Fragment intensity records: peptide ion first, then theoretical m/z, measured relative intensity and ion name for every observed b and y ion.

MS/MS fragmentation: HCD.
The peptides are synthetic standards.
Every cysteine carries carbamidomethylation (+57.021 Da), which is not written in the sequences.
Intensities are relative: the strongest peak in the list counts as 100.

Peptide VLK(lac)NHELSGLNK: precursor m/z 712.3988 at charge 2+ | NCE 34
147.113 69.7 (y(1))
213.160 24.5 (b(2))
261.156 100.0 (y(2))
374.240 8.6 (y(3))
413.276 43.1 (b(3))
431.261 25.9 (y(4))
449.243 8.9 (y(8)++)
506.265 11.6 (y(9)++)
518.293 39.3 (y(5))
606.323 73.5 (y(10)++)
631.377 48.8 (y(6))
662.865 65.4 (y(11)++)
664.378 26.6 (b(5))
760.420 41.9 (y(7))
793.420 57.6 (b(6))
897.479 57.0 (y(8))
906.504 46.5 (b(7))
993.536 14.7 (b(8))
1011.522 91.1 (y(9))
1050.558 49.7 (b(9))
1163.642 58.9 (b(10))
1211.638 64.6 (y(10))
1277.685 21.5 (b(11))
1324.722 6.3 (y(11))

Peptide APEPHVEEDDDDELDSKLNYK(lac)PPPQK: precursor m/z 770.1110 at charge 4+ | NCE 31
147.113 30.3 (y(1))
169.097 11.6 (b(2))
275.171 1.8 (y(2))
283.668 11.9 (y(5)++)
298.140 12.1 (b(3))
372.224 9.1 (y(3))
380.685 1.2 (b(7)++)
383.727 0.8 (y(6)++)
469.277 29.1 (y(4))
532.251 5.8 (b(5))
560.233 1.0 (b(10)++)
566.330 100.0 (y(5))
617.747 2.4 (b(11)++)
631.320 7.4 (b(6))
642.869 1.3 (y(10)++)
675.260 8.9 (b(12)++)
686.385 16.5 (y(11)++)
730.346 1.1 (y(18)+++)
739.781 4.7 (b(13)++)
743.899 30.7 (y(12)++)
760.362 8.8 (b(7))
796.323 0.8 (b(14)++)
800.441 20.9 (y(13)++)
838.038 1.4 (b(21)+++)
853.837 3.4 (b(15)++)
864.962 3.9 (y(14)++)
889.405 1.4 (b(8))
895.084 1.7 (y(22)+++)
922.475 7.8 (y(15)++)
927.435 3.8 (y(23)+++)
929.509 3.7 (y(7))
961.400 4.5 (b(17)++)
970.449 0.4 (y(24)+++)
979.989 0.9 (y(16)++)
1004.432 1.8 (b(9))
1043.552 8.9 (y(8))
1074.964 2.7 (b(19)++)
1119.459 1.7 (b(10))
1156.495 13.1 (b(20)++)
1159.537 2.5 (y(19)++)
1234.486 6.6 (b(11))
1349.513 5.5 (b(12))
1371.763 0.3 (y(11))
1478.555 4.8 (b(13))
1706.666 0.8 (b(15))
1793.698 1.2 (b(16))

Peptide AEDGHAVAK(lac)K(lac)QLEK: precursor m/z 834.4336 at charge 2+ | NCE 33
147.113 25.1 (y(1))
201.087 10.9 (b(2))
276.155 16.1 (y(2))
389.239 26.1 (y(3))
510.194 61.3 (b(5))
517.298 28.2 (y(4))
576.288 16.9 (b(10)++)
581.231 77.7 (b(6))
640.318 8.1 (b(11)++)
648.370 28.8 (y(10)++)
676.880 15.5 (y(11)++)
680.300 65.7 (b(7))
717.414 33.7 (y(5))
734.394 22.3 (y(12)++)
751.337 32.1 (b(8))
798.915 8.3 (y(13)++)
917.530 32.9 (y(6))
951.453 59.9 (b(9))
988.567 100.0 (y(7))
1087.636 78.3 (y(8))
1151.569 38.6 (b(10))
1158.673 97.5 (y(9))
1279.628 33.9 (b(11))
1295.732 8.0 (y(10))
1392.712 15.5 (b(12))
1521.754 7.7 (b(13))

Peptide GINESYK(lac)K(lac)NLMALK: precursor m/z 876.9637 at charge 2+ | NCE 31
147.113 100.0 (y(1))
171.113 96.9 (b(2))
260.197 64.3 (y(2))
285.156 78.0 (b(3))
331.234 65.2 (y(3))
414.198 10.4 (b(4))
462.274 71.0 (y(4))
545.320 1.3 (y(8)++)
575.359 43.3 (y(5))
626.852 10.7 (y(9)++)
664.294 24.9 (b(6))
670.368 2.3 (y(10)++)
689.401 55.0 (y(6))
711.850 5.3 (b(11)++)
747.369 20.2 (b(12)++)
791.911 4.2 (y(12)++)
848.453 2.8 (y(13)++)
864.410 6.9 (b(7))
889.518 97.4 (y(7))
1064.526 17.1 (b(8))
1089.634 60.1 (y(8))
1252.697 59.8 (y(9))
1291.653 1.2 (b(10))
1339.729 63.2 (y(10))
1468.772 3.5 (y(11))
1493.730 6.6 (b(12))
1582.815 8.2 (y(12))

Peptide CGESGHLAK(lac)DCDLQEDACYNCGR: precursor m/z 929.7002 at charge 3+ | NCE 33
175.119 100.0 (y(1))
232.140 66.1 (y(2))
491.155 26.8 (b(5))
701.772 17.4 (b(12)++)
750.796 27.3 (y(12)++)

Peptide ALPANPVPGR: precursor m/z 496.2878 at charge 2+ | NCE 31
175.119 23.0 (y(1))
185.128 19.8 (b(2))
232.140 1.0 (y(2))
263.161 7.1 (y(5)++)
282.181 4.4 (b(3))
320.182 9.9 (y(6)++)
329.193 20.4 (y(3))
353.218 3.4 (b(4))
404.227 77.1 (y(8)++)
428.262 4.4 (y(4))
460.769 1.1 (y(9)++)
467.261 0.8 (b(5))
525.314 100.0 (y(5))
639.357 50.8 (y(6))
710.394 22.1 (y(7))
807.447 34.2 (y(8))
817.457 0.2 (b(9))
920.531 0.3 (y(9))

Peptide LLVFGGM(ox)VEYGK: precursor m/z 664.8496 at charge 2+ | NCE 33
147.113 5.7 (y(1))
204.134 7.4 (y(2))
227.175 100.0 (b(2))
326.244 10.9 (b(3))
367.198 17.7 (y(3))
496.240 10.5 (y(4))
502.231 7.9 (y(9)++)
595.309 6.4 (y(5))
742.344 3.1 (y(6))
799.365 10.9 (y(7))
856.387 44.1 (y(8))
1003.455 45.5 (y(9))
1102.524 18.2 (y(10))

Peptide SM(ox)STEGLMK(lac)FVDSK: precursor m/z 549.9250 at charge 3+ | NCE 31
147.113 47.9 (y(1))
234.145 92.3 (y(2))
298.158 11.1 (y(5)++)
322.107 4.2 (b(3))
349.172 83.3 (y(3))
398.216 19.2 (y(6)++)
423.154 1.5 (b(4))
448.240 51.1 (y(4))
463.736 10.9 (y(7)++)
520.278 8.1 (y(8)++)
552.197 8.3 (b(5))
595.309 100.0 (y(5))
609.218 13.9 (b(6))
613.310 9.4 (y(10)++)
722.303 23.0 (b(7))
795.425 69.3 (y(6))
853.343 10.4 (b(8))
926.465 29.7 (y(7))
1053.459 0.5 (b(9))
1096.571 5.3 (y(9))
1200.527 2.0 (b(10))
1225.613 1.5 (y(10))

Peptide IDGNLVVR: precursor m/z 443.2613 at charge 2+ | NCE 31
175.119 22.3 (y(1))
229.118 28.1 (b(2))
243.674 0.1 (y(4)++)
274.187 15.6 (y(2))
286.140 4.7 (b(3))
373.256 23.5 (y(3))
400.183 5.2 (b(4))
486.340 16.1 (y(4))
513.267 0.5 (b(5))
600.383 6.2 (y(5))
612.335 0.3 (b(6))
657.404 80.3 (y(6))
772.431 100.0 (y(7))

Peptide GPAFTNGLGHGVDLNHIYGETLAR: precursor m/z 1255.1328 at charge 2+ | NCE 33
155.081 16.9 (b(2))
175.119 86.2 (y(1))
226.119 28.8 (b(3))
246.156 14.5 (y(2))
359.240 16.8 (y(3))
460.288 40.1 (y(4))
646.352 31.4 (y(6))
809.415 77.4 (y(7))
847.934 26.8 (y(15)++)
876.445 22.0 (y(16)++)
922.499 42.1 (y(8))
932.460 18.1 (b(18)++)
952.464 36.7 (b(10))
961.498 31.0 (y(18)++)
1009.485 18.0 (b(11))
1018.519 31.2 (y(19)++)
1059.558 52.3 (y(9))
1108.553 17.1 (b(12))
1142.577 19.4 (y(21)++)
1173.601 23.3 (y(10))
1286.685 100.0 (y(11))
1401.712 53.1 (y(12))
1500.781 27.5 (y(13))
1557.802 79.3 (y(14))
1587.766 18.6 (b(16))
1694.861 38.7 (y(15))
1700.850 23.7 (b(17))
1751.882 60.1 (y(16))

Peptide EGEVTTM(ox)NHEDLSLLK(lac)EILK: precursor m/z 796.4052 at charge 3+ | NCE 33
147.113 70.9 (y(1))
187.071 55.0 (b(2))
260.197 85.2 (y(2))
316.114 100.0 (b(3))
373.281 24.0 (y(3))
502.324 37.2 (y(4))
702.440 79.1 (y(5))
755.430 35.6 (y(12)++)
815.524 87.3 (y(6))
928.608 27.2 (y(7))
936.493 48.4 (y(15)++)
987.017 70.8 (y(16)++)
1015.640 49.8 (y(8))
1036.551 28.9 (y(17)++)
1064.509 23.5 (b(18)++)
1372.793 23.8 (y(11))

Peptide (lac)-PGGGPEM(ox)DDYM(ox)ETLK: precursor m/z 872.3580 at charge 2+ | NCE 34
147.113 6.6 (y(1))
170.081 18.3 (b(1))
227.103 100.0 (b(2))
260.197 9.3 (y(2))

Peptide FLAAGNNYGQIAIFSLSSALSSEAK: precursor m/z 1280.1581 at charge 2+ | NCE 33
147.113 28.0 (y(1))
261.160 34.5 (b(2))
332.197 41.0 (b(3))
521.257 100.0 (y(5))
634.341 33.5 (y(6))
792.410 49.3 (y(8))
879.442 65.0 (y(9))
1079.558 79.4 (y(11))
1226.626 86.0 (y(12))
1339.710 63.8 (y(13))
1410.747 96.0 (y(14))